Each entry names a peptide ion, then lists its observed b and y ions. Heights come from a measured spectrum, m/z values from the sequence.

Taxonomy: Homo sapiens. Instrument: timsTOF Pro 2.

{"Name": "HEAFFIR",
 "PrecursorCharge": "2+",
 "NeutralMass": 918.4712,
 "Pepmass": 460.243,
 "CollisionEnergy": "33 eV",
 "mz_values": [267.109, 288.203, 338.146, 435.271, 582.340, 632.283, 653.377, 782.420],
 "intensity_values": [1000, 243, 342, 80, 163, 66, 409, 252],
 "ann": ["b2", "y2", "b3", "y3", "y4", "b5", "y5", "y6"]}

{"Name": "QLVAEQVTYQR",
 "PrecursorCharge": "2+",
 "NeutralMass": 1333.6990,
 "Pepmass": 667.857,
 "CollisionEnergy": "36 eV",
 "mz_values": [242.150, 303.178, 341.218, 412.255, 466.241, 541.298, 567.289, 666.357, 669.357, 768.425, 794.416, 923.458, 994.495, 1032.536, 1093.564, 1206.648],
 "intensity_values": [158, 146, 226, 206, 504, 40, 1000, 590, 25, 58, 714, 632, 951, 69, 490, 204],
 "ann": ["b2", "y2", "b3", "b4", "y3", "b5", "y4", "y5", "b6", "b7", "y6", "y7", "y8", "b9", "y9", "y10"]}

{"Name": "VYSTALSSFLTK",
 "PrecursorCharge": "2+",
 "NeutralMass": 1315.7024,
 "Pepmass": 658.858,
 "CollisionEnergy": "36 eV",
 "mz_values": [248.160, 263.139, 350.171, 361.245, 508.313, 522.256, 595.345, 635.340, 682.377, 795.461, 866.498, 956.472, 967.546, 1054.578, 1217.641],
 "intensity_values": [268, 159, 156, 338, 154, 53, 179, 117, 469, 478, 450, 95, 187, 1000, 212],
 "ann": ["y2", "b2", "b3", "y3", "y4", "b5", "y5", "b6", "y6", "y7", "y8", "b9", "y9", "y10", "y11"]}

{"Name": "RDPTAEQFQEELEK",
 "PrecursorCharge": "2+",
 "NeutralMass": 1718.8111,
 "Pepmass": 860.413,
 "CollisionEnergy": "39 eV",
 "mz_values": [272.135, 389.239, 470.236, 518.282, 541.273, 647.325, 670.315, 798.374, 922.452, 945.442, 1073.501, 1202.544, 1448.690],
 "intensity_values": [1000, 530, 687, 699, 566, 434, 711, 506, 458, 675, 566, 398, 614],
 "ann": ["b2", "y3", "b4", "y4", "b5", "y5", "b6", "b7", "y7", "b8", "b9", "b10", "y12"]}

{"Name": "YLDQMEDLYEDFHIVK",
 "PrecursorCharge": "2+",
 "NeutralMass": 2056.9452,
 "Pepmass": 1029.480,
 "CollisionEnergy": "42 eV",
 "mz_values": [277.155, 496.324, 643.393, 651.281, 758.420, 887.462, 895.350, 1008.434, 1050.526, 1171.498, 1278.636, 1300.540, 1407.679],
 "intensity_values": [1000, 570, 221, 430, 291, 814, 709, 360, 663, 279, 442, 628, 686],
 "ann": ["b2", "y4", "y5", "b5", "y6", "y7", "b7", "b8", "y8", "b9", "y10", "b10", "y11"]}

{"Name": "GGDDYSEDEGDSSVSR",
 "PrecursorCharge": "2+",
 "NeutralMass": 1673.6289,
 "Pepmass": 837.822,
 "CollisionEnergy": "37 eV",
 "mz_values": [262.151, 345.104, 448.251, 535.283, 595.199, 650.310, 707.332, 724.242, 836.374, 839.269, 951.401, 968.312, 1080.444, 1140.360, 1167.476, 1227.392, 1330.539],
 "intensity_values": [1000, 691, 763, 309, 670, 938, 567, 206, 670, 237, 474, 567, 454, 309, 278, 340, 103],
 "ann": ["y2", "b4", "y4", "y5", "b6", "y6", "y7", "b7", "y8", "b8", "y9", "b9", "y10", "b11", "y11", "b12", "y12"]}

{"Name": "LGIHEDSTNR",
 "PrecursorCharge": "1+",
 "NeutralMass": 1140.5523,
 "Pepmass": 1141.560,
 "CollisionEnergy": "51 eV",
 "mz_values": [390.210, 421.256, 477.242, 592.269, 665.325, 752.357, 967.448],
 "intensity_values": [483, 629, 809, 775, 674, 393, 1000],
 "ann": ["y3", "b4", "y4", "y5", "b6", "b7", "b9"]}

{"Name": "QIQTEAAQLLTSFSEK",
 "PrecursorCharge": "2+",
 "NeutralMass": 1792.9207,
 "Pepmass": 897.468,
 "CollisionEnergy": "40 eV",
 "mz_values": [363.187, 370.208, 471.256, 510.256, 597.288, 671.336, 698.336, 742.373, 811.420, 870.432, 924.504, 983.516, 1052.562, 1096.600, 1123.599, 1194.636, 1197.647, 1323.679, 1424.727],
 "intensity_values": [191, 736, 718, 464, 600, 536, 754, 718, 1000, 409, 927, 373, 391, 173, 309, 182, 209, 82, 345],
 "ann": ["y3", "b3", "b4", "y4", "y5", "b6", "y6", "b7", "y7", "b8", "y8", "b9", "y9", "b10", "y10", "y11", "b11", "y12", "y13"]}

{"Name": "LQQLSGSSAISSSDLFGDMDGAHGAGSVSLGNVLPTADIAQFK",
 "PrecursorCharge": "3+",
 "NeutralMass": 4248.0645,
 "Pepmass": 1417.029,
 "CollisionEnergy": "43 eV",
 "mz_values": [422.240, 493.277, 606.361, 990.525, 1103.609, 1163.095],
 "intensity_values": [656, 1000, 800, 289, 456, 944],
 "ann": ["y3", "y4", "y5", "y9", "y10", "y24²⁺"]}

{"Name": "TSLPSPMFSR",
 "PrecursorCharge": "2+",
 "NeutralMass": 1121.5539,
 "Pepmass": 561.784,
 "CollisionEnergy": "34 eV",
 "mz_values": [409.219, 540.260, 637.313, 724.345, 821.397, 934.482],
 "intensity_values": [453, 292, 1000, 585, 915, 311],
 "ann": ["y3", "y4", "y5", "y6", "y7", "y8"]}

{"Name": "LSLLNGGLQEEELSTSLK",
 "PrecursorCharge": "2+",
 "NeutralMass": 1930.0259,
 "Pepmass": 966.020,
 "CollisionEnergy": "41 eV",
 "mz_values": [314.207, 347.229, 427.292, 448.277, 535.309, 541.334, 598.356, 648.393, 655.377, 768.461, 777.435, 896.520, 906.478, 1035.520, 1163.579, 1276.663, 1333.685, 1390.706, 1504.749, 1617.833],
 "intensity_values": [604, 221, 1000, 686, 465, 116, 616, 977, 768, 128, 453, 604, 593, 372, 698, 674, 558, 233, 337, 105],
 "ann": ["b3", "y3", "b4", "y4", "y5", "b5", "b6", "y6", "b7", "b8", "y7", "b9", "y8", "y9", "y10", "y11", "y12", "y13", "y14", "y15"]}

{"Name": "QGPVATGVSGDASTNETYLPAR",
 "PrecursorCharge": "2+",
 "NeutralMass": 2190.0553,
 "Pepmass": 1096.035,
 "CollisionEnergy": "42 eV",
 "mz_values": [343.209, 456.293, 797.415, 1151.569, 1481.687],
 "intensity_values": [1000, 472, 978, 110, 549],
 "ann": ["y3", "y4", "b9", "y10", "y14"]}

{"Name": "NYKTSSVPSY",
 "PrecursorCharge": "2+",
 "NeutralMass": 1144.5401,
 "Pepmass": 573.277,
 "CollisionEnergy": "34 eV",
 "mz_values": [366.166, 406.208, 552.266, 639.298, 780.389, 868.441, 877.441],
 "intensity_values": [545, 488, 1000, 579, 388, 488, 595],
 "ann": ["y3", "b3", "y5", "y6", "b7", "y8", "b8"]}

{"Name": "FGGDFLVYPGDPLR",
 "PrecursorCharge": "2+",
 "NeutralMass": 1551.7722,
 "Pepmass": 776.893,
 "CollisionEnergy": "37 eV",
 "mz_values": [288.203, 377.146, 385.256, 500.283, 524.214, 557.304, 637.298, 654.357, 736.366, 817.420, 899.430, 916.489, 1029.573, 1168.531, 1176.641, 1405.711],
 "intensity_values": [732, 482, 433, 396, 354, 61, 598, 1000, 640, 390, 183, 433, 134, 207, 207, 61],
 "ann": ["y2", "b4", "y3", "y4", "b5", "y5", "b6", "y6", "b7", "y7", "b8", "y8", "y9", "b11", "y10", "y13"]}